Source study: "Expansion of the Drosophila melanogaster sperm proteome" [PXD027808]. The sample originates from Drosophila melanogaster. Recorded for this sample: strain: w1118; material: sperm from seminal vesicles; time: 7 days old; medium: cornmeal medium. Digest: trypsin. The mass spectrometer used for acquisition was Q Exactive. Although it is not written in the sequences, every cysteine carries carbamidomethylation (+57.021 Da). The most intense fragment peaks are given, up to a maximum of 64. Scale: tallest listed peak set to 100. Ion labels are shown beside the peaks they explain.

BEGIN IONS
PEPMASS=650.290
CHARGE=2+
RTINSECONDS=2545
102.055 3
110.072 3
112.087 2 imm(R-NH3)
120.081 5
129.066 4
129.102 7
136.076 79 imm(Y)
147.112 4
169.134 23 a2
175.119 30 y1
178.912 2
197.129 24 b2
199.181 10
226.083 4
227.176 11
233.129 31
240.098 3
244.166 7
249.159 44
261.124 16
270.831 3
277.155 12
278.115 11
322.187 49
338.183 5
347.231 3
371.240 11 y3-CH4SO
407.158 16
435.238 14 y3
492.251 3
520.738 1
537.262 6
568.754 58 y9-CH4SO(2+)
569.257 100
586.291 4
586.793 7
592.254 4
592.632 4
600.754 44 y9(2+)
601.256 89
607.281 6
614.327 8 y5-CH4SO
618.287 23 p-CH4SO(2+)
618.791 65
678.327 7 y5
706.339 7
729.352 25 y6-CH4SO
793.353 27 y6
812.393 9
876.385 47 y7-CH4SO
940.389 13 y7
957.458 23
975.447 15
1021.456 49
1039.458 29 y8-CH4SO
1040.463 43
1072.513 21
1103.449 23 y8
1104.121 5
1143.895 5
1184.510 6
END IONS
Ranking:
#1 VPYM[+15.9949]DQDLM[+15.9949]R [99%]
Molecular formula: C54H86N14O19S2
Monoisotopic mass: 1298.5635 Da
Share of listed intensity explained: 40%
Protein: AT22944p (tous, Q8IHA3)
Observed mass: 1298.565 Da
Order not shown by the fragments: Q6-D7, L8-M9